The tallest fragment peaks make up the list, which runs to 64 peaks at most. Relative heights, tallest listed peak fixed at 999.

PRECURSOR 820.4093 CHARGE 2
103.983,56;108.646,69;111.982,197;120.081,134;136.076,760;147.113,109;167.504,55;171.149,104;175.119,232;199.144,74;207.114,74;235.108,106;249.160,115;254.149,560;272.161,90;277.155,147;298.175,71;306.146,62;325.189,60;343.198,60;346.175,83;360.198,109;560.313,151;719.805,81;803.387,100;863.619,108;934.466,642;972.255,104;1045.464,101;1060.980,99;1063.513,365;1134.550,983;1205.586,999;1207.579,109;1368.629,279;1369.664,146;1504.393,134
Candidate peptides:
- ASLYAAENPYSLNAR - 99%
Mods: none
Chemical formula: C72H110N20O24
Calculated monoisotopic mass: 1638.8002 Da
Error: +2.4 ppm
Cleavages seen: 8 of 14
Protein match: Lipoprotein (TPE_0730, S6A344)
Protein positions: 149-163
Precursor neutral mass: 1638.804 Da
What each peak is: 136.076 [immonium Y], 175.119 [y1], 207.114 [internal YA-CO], 235.108 [internal YA], 249.160 [internal LY-CO], 254.149 [b3-H2O], 272.161 [b3], 277.155 [internal LY], 306.146 [internal YAA], 360.198 [y3], 560.313 [y5], 934.466 [y8], 1063.513 [y9], 1134.550 [y10], 1205.586 [y11]

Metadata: Experimental condition: organism: Treponema pedis; material: cell pellet. Digestion of the proteins employed trypsin. The peptides were measured on Q Exactive.